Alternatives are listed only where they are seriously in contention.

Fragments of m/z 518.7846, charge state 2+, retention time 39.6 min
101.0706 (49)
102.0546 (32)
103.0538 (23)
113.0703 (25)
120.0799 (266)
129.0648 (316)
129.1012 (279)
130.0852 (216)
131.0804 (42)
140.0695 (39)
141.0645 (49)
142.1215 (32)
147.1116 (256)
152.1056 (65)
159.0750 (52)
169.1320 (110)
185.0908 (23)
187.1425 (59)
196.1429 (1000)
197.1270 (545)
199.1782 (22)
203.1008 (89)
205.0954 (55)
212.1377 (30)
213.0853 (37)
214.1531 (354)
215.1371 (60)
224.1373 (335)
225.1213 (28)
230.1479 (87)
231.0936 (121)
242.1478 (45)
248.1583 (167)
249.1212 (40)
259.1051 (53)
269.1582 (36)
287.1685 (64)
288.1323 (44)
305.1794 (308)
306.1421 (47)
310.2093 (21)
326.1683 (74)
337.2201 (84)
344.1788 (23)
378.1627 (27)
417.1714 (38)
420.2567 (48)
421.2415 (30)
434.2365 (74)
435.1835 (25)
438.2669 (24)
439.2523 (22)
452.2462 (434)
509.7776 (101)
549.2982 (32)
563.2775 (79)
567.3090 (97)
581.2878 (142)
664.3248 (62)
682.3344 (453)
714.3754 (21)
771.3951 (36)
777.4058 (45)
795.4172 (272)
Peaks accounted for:
  147.11 y1 +K
  248.16 y2 +T
  305.18 y3 +G
  452.25 y4 +F
  581.29 y5 +E
  682.33 y6 +T
  795.42 y7 +I
  242.15 b2 +QI
  129.10 y1-H2O
  130.09 y1-NH3
  230.15 y2-H2O
  287.17 y3-H2O
  434.24 y4-H2O
  563.28 y5-H2O
  664.32 y6-H2O
  777.41 y7-H2O
  224.14 b2-H2O
  225.12 b2-NH3
  337.22 b3-H2O
  438.27 b4-H2O
  439.25 b4-NH3
  567.31 b5-H2O
  714.38 b6-H2O
  771.40 b7-H2O
  101.07 a1
  214.15 a2
  509.78 prec-H2O^2
  131.08 int GT-CO
  141.06 int GT-H2O
  159.08 int GT
  187.14 int IT-CO
  197.13 int IT-H2O
  203.10 int TE-CO
  205.10 int FG
  213.09 int TE-H2O
  215.14 int IT
  231.09 int TE
  288.13 int FGT-H2O
  306.14 int FGT
  326.17 int ITE-H2O
  344.18 int ITE
  378.16 int TEF
  435.18 int TEFG
  102.05 immonium E
  120.08 immonium F
Likeliest peptide: QIITEFGTK 99%
Monoisotopic mass: 1035.5601 Da; Precursor mass error: -5.2 ppm; Share of listed intensity explained: 74%; Protein match: Small ribosomal subunit protein uS15 (rpsO, O86655); Taxon: Streptomyces coelicolor; Observed mass: 1035.555 Da; Stretches of unproven order: Q1-I2

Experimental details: The sample originates from Streptomyces coelicolor A3(2). Sample details: strain: A3(2); material: 70S ribosome fraction; genotype: wblC deletion mutant; treatment: tetracycline; dose: 0.25 µg/ml; time: 2 h. Digestion enzyme: trypsin. Note that the data were acquired on Q Exactive with HCD fragmentation.